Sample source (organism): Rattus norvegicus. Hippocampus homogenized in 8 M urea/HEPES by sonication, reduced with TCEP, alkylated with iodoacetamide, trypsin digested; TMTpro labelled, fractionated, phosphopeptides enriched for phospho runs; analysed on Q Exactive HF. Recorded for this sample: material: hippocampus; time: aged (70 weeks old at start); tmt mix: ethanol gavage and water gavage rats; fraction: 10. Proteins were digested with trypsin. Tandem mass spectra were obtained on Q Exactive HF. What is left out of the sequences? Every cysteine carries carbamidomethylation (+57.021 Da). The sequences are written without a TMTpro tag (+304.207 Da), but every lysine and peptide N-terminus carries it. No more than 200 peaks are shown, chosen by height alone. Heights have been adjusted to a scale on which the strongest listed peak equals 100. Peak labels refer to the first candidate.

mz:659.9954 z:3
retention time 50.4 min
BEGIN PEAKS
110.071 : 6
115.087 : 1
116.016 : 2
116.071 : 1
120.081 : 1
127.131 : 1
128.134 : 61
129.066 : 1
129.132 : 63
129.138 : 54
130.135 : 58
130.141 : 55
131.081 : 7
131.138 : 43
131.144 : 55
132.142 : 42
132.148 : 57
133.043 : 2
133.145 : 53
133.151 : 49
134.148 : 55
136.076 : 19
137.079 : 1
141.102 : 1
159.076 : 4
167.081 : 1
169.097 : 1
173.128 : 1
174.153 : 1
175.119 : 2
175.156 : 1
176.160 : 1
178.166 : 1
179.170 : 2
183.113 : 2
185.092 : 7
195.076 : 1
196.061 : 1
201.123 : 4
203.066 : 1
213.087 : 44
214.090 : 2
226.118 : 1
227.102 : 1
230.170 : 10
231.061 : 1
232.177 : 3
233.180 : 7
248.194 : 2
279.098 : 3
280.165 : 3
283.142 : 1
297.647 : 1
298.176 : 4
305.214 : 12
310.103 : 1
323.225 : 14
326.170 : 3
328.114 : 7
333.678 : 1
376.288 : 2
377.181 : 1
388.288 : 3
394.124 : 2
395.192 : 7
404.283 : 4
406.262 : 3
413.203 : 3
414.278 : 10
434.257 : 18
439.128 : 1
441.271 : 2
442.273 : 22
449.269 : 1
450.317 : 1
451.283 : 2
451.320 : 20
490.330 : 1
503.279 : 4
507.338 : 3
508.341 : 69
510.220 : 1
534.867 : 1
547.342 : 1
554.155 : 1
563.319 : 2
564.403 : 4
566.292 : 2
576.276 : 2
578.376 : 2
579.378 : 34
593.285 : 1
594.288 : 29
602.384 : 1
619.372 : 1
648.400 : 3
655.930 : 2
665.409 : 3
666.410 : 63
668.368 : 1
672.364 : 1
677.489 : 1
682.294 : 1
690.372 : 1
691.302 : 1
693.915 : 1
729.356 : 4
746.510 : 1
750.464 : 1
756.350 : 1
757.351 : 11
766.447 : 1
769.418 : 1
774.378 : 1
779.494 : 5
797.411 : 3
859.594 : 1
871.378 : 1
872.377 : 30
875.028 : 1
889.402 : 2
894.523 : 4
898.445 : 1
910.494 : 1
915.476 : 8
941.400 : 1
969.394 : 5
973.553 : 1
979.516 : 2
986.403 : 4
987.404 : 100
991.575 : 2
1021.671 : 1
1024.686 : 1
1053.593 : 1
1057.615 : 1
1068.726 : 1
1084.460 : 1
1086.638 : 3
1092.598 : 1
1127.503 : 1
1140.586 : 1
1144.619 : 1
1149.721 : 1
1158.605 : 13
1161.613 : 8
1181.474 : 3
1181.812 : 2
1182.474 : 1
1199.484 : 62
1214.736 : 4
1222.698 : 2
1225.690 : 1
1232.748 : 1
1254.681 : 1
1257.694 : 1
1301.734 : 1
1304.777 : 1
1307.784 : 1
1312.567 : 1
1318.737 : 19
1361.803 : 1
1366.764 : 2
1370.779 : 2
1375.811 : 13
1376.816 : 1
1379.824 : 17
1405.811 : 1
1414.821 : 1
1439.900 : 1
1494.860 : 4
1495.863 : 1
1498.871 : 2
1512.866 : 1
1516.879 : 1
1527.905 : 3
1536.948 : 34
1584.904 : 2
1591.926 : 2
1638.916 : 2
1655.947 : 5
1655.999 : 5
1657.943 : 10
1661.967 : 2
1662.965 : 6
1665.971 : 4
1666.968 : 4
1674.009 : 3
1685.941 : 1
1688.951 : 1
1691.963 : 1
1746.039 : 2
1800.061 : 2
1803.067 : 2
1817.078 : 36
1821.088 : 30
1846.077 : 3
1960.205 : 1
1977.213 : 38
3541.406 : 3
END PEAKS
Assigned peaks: y1 at 451.320; y2 at 508.341; y3 at 579.378; y4 at 666.410; y5 at 779.494; y6 at 894.523; y7 at 991.575; b1 at 434.257; b2 at 594.288; b3 at 757.351; b4 at 872.377; b5 at 987.404; b6 at 1084.460; b7 at 1199.484; b8 at 1312.567; y2-H2O at 490.330; y4-H2O at 648.400; b2-H2O at 576.276; b5-H2O at 969.394; b7-H2O at 1181.474; a1 at 406.262; a2 at 566.292; a3 at 729.356; internal-AG at 129.066; internal-SA-CO at 131.081; internal-SA at 159.076; internal-IS-CO at 173.128; internal-IS-H2O at 183.113; internal-DP-CO at 185.092; internal-IS at 201.123; internal-DD-CO at 203.066; internal-DP at 213.087; internal-DD at 231.061; internal-YD at 279.098; internal-PDI at 326.170; internal-DDP at 328.114; internal-YDD at 394.124; internal-PDIS at 413.203; internal-CYD at 439.128; internal-CYDD at 554.155; Imm-C(cam) at 133.043; Imm-Y at 136.076; cleaved tag at 305.214; reporter at 127.131; reporter at 128.134; reporter at 129.132; reporter at 129.138; reporter at 130.135; reporter at 130.141; reporter at 131.138; reporter at 131.144; reporter at 132.142; reporter at 132.148; reporter at 133.145; reporter at 133.151; reporter at 134.148; Imm-Y M+1 at 137.079; internal-DP M+1 at 214.090; b7-H2O M+1 at 1182.474
Putative IDs:
1) ECYDDPDISAGK (firm)
Modified residues: only the fixed ones
Molecular formula: C72[13C]14H134N16[15N]4O30S
Bond coverage: 11 of 11
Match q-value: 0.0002
Source protein: Ubiquitin carboxyl-terminal hydrolase CYLD (Cyld, Q66H62)
Location: 798-809
Taxon: Rattus norvegicus
Observed mass: 1976.964 Da
Order taken from the database: none